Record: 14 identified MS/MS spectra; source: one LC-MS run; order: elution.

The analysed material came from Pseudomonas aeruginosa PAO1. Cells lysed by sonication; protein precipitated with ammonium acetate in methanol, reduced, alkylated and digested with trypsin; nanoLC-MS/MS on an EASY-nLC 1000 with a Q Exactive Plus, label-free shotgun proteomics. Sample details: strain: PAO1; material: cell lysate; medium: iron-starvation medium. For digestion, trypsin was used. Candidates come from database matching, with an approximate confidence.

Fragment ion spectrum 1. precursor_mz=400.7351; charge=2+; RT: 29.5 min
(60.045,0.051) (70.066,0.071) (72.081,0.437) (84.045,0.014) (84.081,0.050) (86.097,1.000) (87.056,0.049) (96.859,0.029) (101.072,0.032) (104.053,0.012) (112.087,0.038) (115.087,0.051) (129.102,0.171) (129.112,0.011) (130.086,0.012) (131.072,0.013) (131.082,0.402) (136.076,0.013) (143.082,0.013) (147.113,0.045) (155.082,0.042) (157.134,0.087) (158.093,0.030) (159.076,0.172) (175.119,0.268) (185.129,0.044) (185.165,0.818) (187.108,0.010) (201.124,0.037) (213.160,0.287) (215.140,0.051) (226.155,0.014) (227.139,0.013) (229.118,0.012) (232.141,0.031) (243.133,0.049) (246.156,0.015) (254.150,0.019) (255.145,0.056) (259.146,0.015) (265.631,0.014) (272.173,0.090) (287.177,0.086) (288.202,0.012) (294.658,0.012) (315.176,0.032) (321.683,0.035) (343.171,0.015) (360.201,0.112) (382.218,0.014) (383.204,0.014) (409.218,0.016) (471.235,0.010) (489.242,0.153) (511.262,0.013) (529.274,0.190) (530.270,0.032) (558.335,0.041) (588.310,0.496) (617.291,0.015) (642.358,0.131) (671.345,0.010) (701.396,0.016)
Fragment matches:
175.12: y1
232.14: y2
360.20: y3
489.24: y4
588.31: y5
294.66: y5++
701.40: y6
213.16: b2
158.09: y1-NH3
343.17: y3-NH3
471.24: y4-H2O
185.17: a2
201.12: int VE-CO
229.12: int VE
72.08: imm(V)
84.05: imm(E-H2O)
86.10: imm(L/I)
101.07: imm(Q)
112.09: imm(R-NH3)
129.11: imm(R)
Call: VIVEQGR - 0.98
Mass error: +0.6 ppm
Matched intensity: 62%

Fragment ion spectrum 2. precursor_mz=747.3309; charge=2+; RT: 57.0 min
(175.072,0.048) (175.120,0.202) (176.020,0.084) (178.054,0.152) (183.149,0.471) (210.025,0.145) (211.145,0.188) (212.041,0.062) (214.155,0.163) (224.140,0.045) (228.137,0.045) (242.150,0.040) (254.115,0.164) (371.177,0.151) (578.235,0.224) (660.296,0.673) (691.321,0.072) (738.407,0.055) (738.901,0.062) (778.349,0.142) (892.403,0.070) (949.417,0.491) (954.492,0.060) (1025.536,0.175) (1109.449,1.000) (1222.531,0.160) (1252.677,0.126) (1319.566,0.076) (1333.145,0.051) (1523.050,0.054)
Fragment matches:
175.12: y1
578.24: y4
691.32: y5
778.35: y6
892.40: y7
949.42: y8
1109.45: y9
1222.53: y10
660.30: y11++
175.07: b2
254.12: b3-H2O
183.15: int PI-CO
211.15: int PI
371.18: int PIC[Carbamidomethyl]
Call: SSPIC[Carbamidomethyl]GNSIC[Carbamidomethyl]QDR - 0.99
Mass error: +4.9 ppm
Matched intensity: 74%
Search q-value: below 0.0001

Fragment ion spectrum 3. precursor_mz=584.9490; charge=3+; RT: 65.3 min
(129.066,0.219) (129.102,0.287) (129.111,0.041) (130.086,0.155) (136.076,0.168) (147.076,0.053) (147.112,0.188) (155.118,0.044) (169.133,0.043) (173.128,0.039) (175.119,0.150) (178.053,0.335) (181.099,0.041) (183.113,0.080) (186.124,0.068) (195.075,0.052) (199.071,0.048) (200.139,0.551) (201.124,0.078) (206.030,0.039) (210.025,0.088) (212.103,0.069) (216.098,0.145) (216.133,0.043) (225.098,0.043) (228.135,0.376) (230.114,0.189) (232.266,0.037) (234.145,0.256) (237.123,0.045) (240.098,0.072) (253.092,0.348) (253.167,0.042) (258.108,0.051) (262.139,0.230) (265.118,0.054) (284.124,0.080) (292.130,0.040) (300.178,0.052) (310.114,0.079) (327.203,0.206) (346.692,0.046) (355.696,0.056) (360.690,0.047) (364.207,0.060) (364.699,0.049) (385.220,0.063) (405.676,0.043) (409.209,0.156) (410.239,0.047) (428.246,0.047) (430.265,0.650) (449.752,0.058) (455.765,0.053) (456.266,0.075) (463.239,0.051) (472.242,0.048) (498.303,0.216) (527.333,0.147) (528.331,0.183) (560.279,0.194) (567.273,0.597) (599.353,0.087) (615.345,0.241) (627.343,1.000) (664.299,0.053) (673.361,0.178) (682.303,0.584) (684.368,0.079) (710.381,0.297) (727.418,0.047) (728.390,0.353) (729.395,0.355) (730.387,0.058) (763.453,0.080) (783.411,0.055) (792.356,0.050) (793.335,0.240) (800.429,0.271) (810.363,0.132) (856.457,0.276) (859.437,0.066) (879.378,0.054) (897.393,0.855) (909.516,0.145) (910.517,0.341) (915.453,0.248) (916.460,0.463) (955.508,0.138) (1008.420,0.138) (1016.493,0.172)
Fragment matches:
147.11: y1
262.14: y2
409.21: y3
567.27: y5
682.30: y6
810.36: y7
897.39: y8
385.22: b3
498.30: b4
627.34: b5
728.39: b6
364.70: b6++
856.46: b7
472.24: b8++
129.10: y1-H2O
130.09: y1-NH3
664.30: y6-H2O
792.36: y7-H2O
793.34: y7-NH3
879.38: y8-H2O
1008.42: y9-NH3
253.17: b2-NH3
710.38: b6-H2O
355.70: b6-H2O++
463.24: b8-H2O++
599.35: a5
Call: LRDLETQSQDGTFDK - 0.99
Mass error: -4.2 ppm
Matched intensity: 41%
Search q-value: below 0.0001

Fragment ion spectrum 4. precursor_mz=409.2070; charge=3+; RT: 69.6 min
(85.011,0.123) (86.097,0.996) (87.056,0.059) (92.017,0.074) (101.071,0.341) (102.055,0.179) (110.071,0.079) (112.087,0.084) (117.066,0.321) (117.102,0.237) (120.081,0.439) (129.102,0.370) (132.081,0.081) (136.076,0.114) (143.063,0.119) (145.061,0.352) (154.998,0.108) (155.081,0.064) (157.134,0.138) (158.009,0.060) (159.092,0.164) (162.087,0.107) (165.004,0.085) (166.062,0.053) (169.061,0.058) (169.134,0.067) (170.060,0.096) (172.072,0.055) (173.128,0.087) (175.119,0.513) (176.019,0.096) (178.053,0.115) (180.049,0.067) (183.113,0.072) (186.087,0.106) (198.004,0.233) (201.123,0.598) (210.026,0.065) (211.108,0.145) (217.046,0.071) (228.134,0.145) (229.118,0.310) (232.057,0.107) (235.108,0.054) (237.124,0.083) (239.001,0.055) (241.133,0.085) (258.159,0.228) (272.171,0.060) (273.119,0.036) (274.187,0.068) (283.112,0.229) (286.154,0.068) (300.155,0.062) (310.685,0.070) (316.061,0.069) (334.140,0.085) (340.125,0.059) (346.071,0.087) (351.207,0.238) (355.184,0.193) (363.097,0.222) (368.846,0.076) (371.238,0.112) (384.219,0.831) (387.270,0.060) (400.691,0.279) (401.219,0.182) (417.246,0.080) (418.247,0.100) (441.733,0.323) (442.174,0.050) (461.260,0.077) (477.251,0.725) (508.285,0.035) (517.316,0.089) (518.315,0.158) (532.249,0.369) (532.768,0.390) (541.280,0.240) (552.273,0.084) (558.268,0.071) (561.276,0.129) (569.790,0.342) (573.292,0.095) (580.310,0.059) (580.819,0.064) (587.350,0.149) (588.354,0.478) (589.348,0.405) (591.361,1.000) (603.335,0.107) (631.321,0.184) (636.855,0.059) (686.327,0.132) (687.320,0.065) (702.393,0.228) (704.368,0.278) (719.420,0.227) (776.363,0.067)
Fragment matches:
175.12: y1
310.69: y5++
384.22: y6++
441.73: y7++
477.25: y8++
541.28: y9++
569.79: y10++
145.06: b2
273.12: b3
461.26: y3-NH3
603.34: y5-NH3
532.77: y9-NH3++
561.28: y10-NH3++
117.07: a2
334.14: int ADF
101.07: imm(Q)
112.09: imm(R-NH3)
120.08: imm(F)
Call: SGQADFAAFRR - 0.99
Mass error: -0.7 ppm
Matched intensity: 30%
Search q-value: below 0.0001

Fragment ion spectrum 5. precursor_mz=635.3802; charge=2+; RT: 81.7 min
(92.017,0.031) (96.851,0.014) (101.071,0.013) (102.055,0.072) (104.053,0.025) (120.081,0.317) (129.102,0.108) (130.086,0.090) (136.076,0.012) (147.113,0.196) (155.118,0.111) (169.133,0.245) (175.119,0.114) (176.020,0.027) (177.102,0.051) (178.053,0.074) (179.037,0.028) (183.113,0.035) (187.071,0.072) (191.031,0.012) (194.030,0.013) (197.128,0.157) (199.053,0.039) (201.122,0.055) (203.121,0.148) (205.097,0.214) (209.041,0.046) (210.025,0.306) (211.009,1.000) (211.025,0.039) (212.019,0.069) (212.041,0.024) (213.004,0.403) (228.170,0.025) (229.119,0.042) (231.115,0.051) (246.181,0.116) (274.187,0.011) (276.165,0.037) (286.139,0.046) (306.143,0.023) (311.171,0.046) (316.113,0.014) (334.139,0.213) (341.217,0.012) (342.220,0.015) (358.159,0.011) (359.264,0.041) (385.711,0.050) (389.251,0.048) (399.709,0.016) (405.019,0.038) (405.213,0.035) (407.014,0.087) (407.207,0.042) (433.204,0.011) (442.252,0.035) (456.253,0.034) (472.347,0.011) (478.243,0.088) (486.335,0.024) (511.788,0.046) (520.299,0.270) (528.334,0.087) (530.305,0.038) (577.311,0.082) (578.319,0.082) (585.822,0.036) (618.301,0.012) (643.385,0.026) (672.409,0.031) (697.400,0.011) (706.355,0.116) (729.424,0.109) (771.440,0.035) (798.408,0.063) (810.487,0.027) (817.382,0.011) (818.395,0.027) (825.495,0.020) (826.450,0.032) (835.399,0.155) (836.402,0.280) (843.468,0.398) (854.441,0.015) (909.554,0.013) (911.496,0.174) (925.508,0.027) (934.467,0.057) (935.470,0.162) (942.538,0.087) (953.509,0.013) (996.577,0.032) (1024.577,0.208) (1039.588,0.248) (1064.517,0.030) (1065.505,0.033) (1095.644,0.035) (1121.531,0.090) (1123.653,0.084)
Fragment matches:
147.11: y1
246.18: y2
359.26: y3
472.35: y4
528.33: y9++
286.14: b3
798.41: b7
399.71: b7++
911.50: b8
456.25: b8++
1024.58: b9
1123.65: b10
129.10: y1-H2O
130.09: y1-NH3
228.17: y2-H2O
996.58: a9
1095.64: a10
102.06: imm(E)
Call: VDAERNLLLVK - 0.90
Mass error: +0.5 ppm
Matched intensity: 17%
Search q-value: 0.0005
Apparently also in the isolation window: FGEVEEVAMTR (2+, m/z 634.30): y1 175.12, b2 205.10, y2 276.17, b3 334.14, y3 407.21, y4 478.24, y5 577.31, y6 706.36, y7 835.40, y8 934.47

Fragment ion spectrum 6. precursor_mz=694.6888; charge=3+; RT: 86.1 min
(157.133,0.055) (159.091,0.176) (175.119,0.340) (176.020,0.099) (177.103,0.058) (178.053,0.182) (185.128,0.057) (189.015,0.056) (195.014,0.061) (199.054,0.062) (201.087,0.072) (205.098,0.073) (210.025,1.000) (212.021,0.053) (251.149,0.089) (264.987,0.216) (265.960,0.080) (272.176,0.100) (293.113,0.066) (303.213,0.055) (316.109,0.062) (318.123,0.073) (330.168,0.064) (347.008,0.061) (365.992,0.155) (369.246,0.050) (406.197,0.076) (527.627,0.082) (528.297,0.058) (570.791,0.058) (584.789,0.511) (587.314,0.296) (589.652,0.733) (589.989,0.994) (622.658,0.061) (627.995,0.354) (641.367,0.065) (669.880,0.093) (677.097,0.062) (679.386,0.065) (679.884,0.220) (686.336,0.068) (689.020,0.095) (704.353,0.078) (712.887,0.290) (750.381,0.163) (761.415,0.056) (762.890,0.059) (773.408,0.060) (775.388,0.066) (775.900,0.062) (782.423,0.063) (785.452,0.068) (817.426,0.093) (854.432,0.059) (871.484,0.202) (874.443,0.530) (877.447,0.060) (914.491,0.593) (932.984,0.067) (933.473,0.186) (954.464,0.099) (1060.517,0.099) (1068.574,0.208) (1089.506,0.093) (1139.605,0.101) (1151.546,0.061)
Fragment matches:
175.12: y1
704.35: y6
817.43: y7
914.49: y8
712.89: y13++
589.65: y16+++
628.00: y17+++
201.09: b2
316.11: b3
584.79: b11++
775.39: b15++
874.44: b17++
954.46: b18++
318.12: y2-NH3
782.42: y14-NH3++
932.98: y17-NH3++
1151.55: b11-NH3
689.02: precursor-NH3+++
589.99: y16+++ isotope
Call: AEDGERSPIGRPLGNVVC[Carbamidomethyl]R - 0.99
Mass error: +0.5 ppm
Matched intensity: 48%
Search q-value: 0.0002

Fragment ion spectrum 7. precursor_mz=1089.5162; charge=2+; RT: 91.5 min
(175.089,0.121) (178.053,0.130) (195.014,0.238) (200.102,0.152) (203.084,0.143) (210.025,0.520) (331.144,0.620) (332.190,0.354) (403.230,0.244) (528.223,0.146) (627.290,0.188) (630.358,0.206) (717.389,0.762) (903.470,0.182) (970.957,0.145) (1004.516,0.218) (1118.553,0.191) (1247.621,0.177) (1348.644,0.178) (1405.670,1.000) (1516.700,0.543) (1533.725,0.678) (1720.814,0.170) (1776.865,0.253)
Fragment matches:
332.19: y3
403.23: y4
630.36: y6
717.39: y7
903.47: y8
1004.52: y9
1118.55: y10
1348.64: y12
1405.67: y13
1533.73: y14
1776.87: y17
203.08: b2
331.14: b3
1516.70: y14-NH3
528.22: b6-H2O
627.29: b7-H2O
175.09: a2
200.10: int QA
Call: AMQAGSVQGTENTWSNLAGQK - 0.99
Mass error: +0.3 ppm
Matched intensity: 82%
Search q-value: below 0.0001

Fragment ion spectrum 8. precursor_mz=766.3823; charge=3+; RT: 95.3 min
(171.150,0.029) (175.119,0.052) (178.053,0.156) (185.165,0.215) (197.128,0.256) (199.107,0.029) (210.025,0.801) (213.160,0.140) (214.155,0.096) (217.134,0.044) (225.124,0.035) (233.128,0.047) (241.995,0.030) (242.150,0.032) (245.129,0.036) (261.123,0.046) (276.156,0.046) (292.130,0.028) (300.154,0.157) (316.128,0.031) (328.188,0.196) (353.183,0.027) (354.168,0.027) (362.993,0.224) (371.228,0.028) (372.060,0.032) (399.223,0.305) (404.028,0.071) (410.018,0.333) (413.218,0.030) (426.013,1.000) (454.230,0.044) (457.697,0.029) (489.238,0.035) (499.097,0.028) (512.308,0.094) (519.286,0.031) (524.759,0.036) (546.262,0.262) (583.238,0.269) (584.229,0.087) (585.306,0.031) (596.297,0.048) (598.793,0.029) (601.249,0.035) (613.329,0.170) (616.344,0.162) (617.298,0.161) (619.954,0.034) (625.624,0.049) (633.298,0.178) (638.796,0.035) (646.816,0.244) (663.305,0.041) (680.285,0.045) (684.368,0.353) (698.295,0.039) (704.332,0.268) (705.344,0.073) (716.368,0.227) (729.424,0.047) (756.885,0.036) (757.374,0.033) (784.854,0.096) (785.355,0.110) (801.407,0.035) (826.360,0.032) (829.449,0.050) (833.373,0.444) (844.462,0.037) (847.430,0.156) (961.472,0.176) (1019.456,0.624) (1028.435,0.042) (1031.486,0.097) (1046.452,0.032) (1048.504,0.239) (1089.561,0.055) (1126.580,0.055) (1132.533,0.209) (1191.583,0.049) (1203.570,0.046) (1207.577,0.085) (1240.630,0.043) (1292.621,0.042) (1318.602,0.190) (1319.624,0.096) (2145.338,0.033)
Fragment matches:
175.12: y1
519.29: y5
616.34: y6
729.42: y7
844.46: y8
328.19: b3
233.13: b4++
847.43: b7
598.79: b10++
663.31: b11++
784.85: b13++
171.15: a2
785.36: b13++ isotope
Call: VVEHREPSFDEQDLPSVSAR - 0.90
Mass error: +7.3 ppm
Matched intensity: 9%
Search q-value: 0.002
Apparently also in the isolation window: IVDDEKTFTSAPYIVAGNAER (3+, m/z 766.05): b2 213.16, y5 546.26, y6 617.30, y7 716.37, y8 829.45

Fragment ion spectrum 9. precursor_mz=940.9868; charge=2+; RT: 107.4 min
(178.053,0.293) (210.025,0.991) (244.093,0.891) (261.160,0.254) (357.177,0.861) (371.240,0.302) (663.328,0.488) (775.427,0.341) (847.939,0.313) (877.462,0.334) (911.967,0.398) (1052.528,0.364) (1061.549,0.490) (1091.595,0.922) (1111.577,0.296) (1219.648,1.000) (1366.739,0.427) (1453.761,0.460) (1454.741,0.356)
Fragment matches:
663.33: y7
877.46: y9
1091.60: y11
1219.65: y12
1366.74: y13
1453.76: y14
244.09: b2
357.18: b3
Call: ENLASFQTLTISGDGTVK - 0.90
Mass error: +3.4 ppm
Matched intensity: 55%
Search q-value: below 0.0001

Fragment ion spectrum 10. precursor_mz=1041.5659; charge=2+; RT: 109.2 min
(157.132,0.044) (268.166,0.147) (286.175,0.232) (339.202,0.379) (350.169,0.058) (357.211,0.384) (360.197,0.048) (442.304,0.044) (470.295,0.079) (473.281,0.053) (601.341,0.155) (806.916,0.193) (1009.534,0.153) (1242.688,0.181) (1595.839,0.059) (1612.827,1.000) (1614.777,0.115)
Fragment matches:
360.20: y3
473.28: y4
601.34: y5
1242.69: y11
1612.83: y15
806.92: y15++
286.18: b3
357.21: b4
470.30: b5
268.17: b3-H2O
339.20: b4-H2O
157.13: a2
442.30: a5
Call: AITALPSADGQELTIQIQGR - 0.90
Mass error: +2.7 ppm
Matched intensity: 88%
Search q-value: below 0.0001

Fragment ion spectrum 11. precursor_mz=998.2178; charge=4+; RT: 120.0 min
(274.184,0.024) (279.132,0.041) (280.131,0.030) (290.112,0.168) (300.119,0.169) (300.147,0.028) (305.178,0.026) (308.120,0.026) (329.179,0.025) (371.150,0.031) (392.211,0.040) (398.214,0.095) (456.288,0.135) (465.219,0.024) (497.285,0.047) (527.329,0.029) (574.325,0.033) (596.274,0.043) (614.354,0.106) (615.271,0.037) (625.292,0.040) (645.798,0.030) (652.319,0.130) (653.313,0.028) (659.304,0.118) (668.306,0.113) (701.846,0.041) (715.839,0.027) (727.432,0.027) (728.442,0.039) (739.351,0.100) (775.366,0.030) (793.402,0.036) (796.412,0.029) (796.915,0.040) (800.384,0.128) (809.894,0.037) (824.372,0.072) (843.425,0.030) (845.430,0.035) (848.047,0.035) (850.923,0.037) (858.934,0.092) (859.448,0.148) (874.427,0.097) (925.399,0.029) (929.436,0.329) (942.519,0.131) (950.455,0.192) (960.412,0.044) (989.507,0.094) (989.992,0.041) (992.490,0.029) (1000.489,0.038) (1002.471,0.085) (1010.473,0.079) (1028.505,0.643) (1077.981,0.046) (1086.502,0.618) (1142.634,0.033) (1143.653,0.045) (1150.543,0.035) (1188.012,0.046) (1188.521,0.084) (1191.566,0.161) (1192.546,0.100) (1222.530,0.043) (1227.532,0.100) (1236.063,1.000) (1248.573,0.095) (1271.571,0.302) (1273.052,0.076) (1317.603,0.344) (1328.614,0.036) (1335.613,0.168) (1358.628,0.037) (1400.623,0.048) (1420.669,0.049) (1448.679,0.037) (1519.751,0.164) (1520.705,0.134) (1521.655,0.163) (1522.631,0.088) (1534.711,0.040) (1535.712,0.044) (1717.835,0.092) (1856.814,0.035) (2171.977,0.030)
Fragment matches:
305.18: y3
392.21: y4
652.32: y6
739.35: y7
950.46: y9
1856.81: y16
1002.47: y17++
2171.98: y19
1086.50: y19++
1236.06: y22++
824.37: y22+++
1271.57: y23++
848.05: y23+++
398.21: b3
497.29: b4
800.38: b7
929.44: b8
465.22: b8++
1028.51: b9
1191.57: b10
596.27: b10++
1248.57: b11
1335.61: b12
668.31: b12++
1448.68: b13
1519.75: b14
1520.71: b27++
1077.98: y19-NH3++
1227.53: y22-NH3++
1010.47: b9-H2O
1317.60: b12-H2O
659.30: b12-H2O++
715.84: b13-H2O++
843.43: b16-H2O++
290.11: int YGS-H2O
300.12: int PSD
308.12: int YGS
329.18: int GSLA
615.27: int PSDPAF
Call: FLHVSTDEVYGSLAPSDPAFTENNRYEPNSPYSASK - 0.99
Mass error: +0.7 ppm
Matched intensity: 69%
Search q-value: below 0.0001

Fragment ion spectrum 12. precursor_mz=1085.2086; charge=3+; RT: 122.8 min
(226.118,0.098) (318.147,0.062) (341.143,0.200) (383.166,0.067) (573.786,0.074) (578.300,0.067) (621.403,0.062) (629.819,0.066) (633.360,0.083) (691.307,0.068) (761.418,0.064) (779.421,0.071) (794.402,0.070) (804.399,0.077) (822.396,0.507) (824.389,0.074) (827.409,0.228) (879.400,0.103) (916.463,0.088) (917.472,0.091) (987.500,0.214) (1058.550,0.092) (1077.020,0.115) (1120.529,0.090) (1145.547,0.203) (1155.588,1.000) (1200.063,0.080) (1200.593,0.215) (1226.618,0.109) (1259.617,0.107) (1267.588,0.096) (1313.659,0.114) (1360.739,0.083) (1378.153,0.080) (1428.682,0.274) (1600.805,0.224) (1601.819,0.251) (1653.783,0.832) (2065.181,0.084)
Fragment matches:
916.46: y7
987.50: y8
1058.55: y9
1155.59: y10
578.30: y10++
1226.62: y11
1313.66: y12
1428.68: y13
1653.78: y15
827.41: y15++
822.40: b7
1145.55: b10
629.82: b11++
1600.81: b14
691.31: b6-H2O
804.40: b7-H2O
794.40: a7
226.12: int QP
341.14: int PQD
917.47: y7 isotope
1601.82: b14 isotope
Call: EVHIDDLPPELLTQPQDSAPAANWEQALR - 0.90
Mass error: -0.4 ppm
Matched intensity: 75%
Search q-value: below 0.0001

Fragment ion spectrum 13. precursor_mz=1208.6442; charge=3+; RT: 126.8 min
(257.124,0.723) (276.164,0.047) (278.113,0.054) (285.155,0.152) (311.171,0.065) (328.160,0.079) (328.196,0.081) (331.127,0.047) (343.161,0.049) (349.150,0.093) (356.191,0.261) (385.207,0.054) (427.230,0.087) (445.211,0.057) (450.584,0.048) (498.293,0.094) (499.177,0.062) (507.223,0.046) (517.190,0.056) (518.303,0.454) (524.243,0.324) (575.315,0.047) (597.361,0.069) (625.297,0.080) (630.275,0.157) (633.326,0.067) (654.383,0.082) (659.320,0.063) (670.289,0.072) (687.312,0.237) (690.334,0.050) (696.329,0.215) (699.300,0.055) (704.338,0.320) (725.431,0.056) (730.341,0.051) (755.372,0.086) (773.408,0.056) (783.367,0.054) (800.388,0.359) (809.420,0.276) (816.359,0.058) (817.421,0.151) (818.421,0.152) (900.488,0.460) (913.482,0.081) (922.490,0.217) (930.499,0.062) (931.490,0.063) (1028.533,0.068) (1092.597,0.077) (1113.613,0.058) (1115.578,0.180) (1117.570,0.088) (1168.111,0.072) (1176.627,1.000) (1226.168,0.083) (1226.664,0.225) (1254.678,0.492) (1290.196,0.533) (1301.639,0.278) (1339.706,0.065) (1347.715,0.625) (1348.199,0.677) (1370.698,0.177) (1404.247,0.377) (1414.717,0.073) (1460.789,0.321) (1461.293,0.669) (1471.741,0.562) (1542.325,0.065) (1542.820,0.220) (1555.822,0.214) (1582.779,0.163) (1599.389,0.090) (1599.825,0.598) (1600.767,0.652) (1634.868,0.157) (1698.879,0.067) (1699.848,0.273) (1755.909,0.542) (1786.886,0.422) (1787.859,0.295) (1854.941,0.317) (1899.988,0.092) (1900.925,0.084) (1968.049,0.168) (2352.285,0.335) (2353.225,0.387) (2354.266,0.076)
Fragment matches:
276.16: y2
518.30: y4
633.33: y5
900.49: y8
1028.53: y9
1115.58: y10
1301.64: y12
1414.72: y13
1471.74: y14
1599.83: y15
1698.88: y16
1755.91: y17
1854.94: y18
1968.05: y19
2352.29: y23
1176.63: y23++
1226.17: y24++
1254.68: y25++
1290.20: y26++
1347.72: y27++
1404.25: y28++
1460.79: y29++
1542.33: y30++
1634.87: y32++
257.12: b3
356.19: b4
427.23: b5
704.34: b7
817.42: b8
930.50: b9
1582.78: y15-NH3
1168.11: y23-NH3++
524.24: b6-NH3
687.31: b7-NH3
800.39: b8-NH3
913.48: b9-NH3
328.20: a4
278.11: int NY
285.16: int NAV
343.16: int DAGV
349.15: int ANY
385.21: int PSSI
498.29: int PSSII
597.36: int PSSIIV
818.42: b8 isotope
1226.66: y24++ isotope
1461.29: y29++ isotope
1542.82: y30++ isotope
Call: ANAVANYLIDAGVPSSIIVGVQGLGESQPVADNKTR - 0.99
Mass error: +4.2 ppm
Matched intensity: 68%
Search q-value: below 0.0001

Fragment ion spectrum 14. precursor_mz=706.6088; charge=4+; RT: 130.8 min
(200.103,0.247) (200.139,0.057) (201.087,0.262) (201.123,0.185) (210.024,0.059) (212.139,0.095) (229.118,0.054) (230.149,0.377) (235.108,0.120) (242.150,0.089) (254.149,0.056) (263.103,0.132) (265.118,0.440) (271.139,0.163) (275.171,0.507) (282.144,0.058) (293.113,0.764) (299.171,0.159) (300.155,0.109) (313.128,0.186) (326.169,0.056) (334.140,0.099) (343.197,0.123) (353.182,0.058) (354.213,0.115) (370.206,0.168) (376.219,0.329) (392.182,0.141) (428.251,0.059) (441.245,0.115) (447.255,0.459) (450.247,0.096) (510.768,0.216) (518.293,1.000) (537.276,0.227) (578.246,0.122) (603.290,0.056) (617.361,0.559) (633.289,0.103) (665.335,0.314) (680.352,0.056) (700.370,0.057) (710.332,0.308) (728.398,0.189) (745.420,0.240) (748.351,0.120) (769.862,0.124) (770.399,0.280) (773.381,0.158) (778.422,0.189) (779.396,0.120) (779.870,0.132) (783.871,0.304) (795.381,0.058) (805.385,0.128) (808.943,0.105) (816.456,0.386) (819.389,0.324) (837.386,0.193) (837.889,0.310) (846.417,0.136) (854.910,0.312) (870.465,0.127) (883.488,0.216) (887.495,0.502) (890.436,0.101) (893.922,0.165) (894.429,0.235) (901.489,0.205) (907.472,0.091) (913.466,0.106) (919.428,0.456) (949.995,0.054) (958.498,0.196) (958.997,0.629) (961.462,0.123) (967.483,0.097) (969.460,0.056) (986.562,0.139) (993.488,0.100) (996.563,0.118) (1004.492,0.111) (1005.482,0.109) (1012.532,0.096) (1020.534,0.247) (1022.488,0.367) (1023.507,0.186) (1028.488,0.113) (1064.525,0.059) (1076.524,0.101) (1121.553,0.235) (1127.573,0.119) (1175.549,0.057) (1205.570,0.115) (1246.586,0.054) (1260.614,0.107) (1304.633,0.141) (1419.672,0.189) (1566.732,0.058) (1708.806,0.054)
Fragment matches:
275.17: y2
376.22: y3
447.26: y4
518.29: y5
617.36: y6
745.42: y7
816.46: y8
887.50: y9
986.56: y10
293.11: b2
392.18: b3
578.25: b5
748.35: b7
1005.48: b9
1076.52: b10
1205.57: b11
603.29: b11++
1304.63: b12
1419.67: b13
710.33: b13++
1566.73: b14
783.87: b14++
819.39: b15++
1708.81: b16
854.91: b16++
919.43: b17++
728.40: y7-NH3
870.47: y9-NH3
265.12: a2
200.10: int AQ
200.14: int KA
201.09: int AE
201.12: int EV-CO
212.14: int TK-H2O
229.12: int EV
230.15: int TK
235.11: int DF-CO
242.15: int VAA
263.10: int DF
271.14: int AAQ
282.14: int EGI-H2O
299.17: int AQV
300.16: int EGI
334.14: int DFA
343.20: int VAAT
370.21: int VAAQ
428.25: int GIEK
Call: YEVGEGIEKAEVDFAAEVAAQVAATKQ - 0.99
Mass error: +3.1 ppm
Matched intensity: 58%
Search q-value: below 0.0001